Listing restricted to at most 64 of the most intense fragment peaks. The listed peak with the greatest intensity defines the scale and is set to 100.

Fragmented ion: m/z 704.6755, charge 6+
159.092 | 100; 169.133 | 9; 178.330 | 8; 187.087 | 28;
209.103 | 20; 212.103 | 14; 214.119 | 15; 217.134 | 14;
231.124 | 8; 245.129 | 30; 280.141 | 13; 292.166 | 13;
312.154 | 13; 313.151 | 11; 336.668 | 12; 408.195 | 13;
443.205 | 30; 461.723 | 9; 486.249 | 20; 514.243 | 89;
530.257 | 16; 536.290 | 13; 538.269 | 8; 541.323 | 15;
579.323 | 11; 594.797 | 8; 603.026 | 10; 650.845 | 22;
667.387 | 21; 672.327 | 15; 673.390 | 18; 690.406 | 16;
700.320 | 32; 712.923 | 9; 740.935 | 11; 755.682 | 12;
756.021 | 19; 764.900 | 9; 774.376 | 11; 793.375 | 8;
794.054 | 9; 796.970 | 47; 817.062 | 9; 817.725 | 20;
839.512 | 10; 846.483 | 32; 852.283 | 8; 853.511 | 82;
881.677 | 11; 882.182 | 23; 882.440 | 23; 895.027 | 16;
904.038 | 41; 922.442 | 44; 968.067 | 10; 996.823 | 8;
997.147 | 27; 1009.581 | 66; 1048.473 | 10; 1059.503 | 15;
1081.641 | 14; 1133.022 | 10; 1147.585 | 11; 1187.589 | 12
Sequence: HAAYAWPFYKPVDVEALGLHDYC[Trioxidation]DIIKHPMDMSTIK
Confidence in the match: 35%
Next best: anything else (65%)
Neutral mass: 4222.009 Da
Marked peaks:
159.092 | 100 "immonium W"; 169.133 | 9 "none"; 178.330 | 8 "none"; 187.087 | 28 "none";
209.103 | 20 "b2"; 212.103 | 14 "none"; 214.119 | 15 "none"; 217.134 | 14 "none";
231.124 | 8 "none"; 245.129 | 30 "none"; 280.141 | 13 "b3"; 292.166 | 13 "none";
312.154 | 13 "int. PVD"; 313.151 | 11 "none"; 336.668 | 12 "none"; 408.195 | 13 "int. PFY";
443.205 | 30 "b4"; 461.723 | 9 "y8 2+"; 486.249 | 20 "a5"; 514.243 | 89 "b5";
530.257 | 16 "y9 2+"; 536.290 | 13 "int. PFYK"; 538.269 | 8 "none"; 541.323 | 15 "none";
579.323 | 11 "y5"; 594.797 | 8 "none"; 603.026 | 10 "none"; 650.845 | 22 "y11 2+";
667.387 | 21 "none"; 672.327 | 15 "a6"; 673.390 | 18 "none"; 690.406 | 16 "none";
700.320 | 32 "b6"; 712.923 | 9 "none"; 740.935 | 11 "none"; 755.682 | 12 "y19 3+";
756.021 | 19 "y19 3+ M+1"; 764.900 | 9 "y13 2+"; 774.376 | 11 "none"; 793.375 | 8 "y20 3+";
794.054 | 9 "none"; 796.970 | 47 "none"; 817.062 | 9 "y21 3+"; 817.725 | 20 "none";
839.512 | 10 "none"; 846.483 | 32 "none"; 852.283 | 8 "none"; 853.511 | 82 "none";
881.677 | 11 "none"; 882.182 | 23 "none"; 882.440 | 23 "none"; 895.027 | 16 "none";
904.038 | 41 "none"; 922.442 | 44 "y8"; 968.067 | 10 "none"; 996.823 | 8 "y26 3+";
997.147 | 27 "none"; 1009.581 | 66 "none"; 1048.473 | 10 "none"; 1059.503 | 15 "y9";
1081.641 | 14 "none"; 1133.022 | 10 "y19 2+"; 1147.585 | 11 "none"; 1187.589 | 12 "y10"

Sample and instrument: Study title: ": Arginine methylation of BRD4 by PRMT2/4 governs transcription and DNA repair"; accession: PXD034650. Sample species: Homo sapiens. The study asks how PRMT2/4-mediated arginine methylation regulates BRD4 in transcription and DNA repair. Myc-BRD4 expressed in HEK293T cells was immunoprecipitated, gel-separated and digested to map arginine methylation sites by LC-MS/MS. Conditions of this sample: strain: HEK293T; material: Myc-BRD4 immunoprecipitate gel band; genotype: overexpression of Myc-BRD4. The protease here was trypsin. The mass spectrometer used was Orbitrap Fusion Lumos, with HCD as the fragmentation method.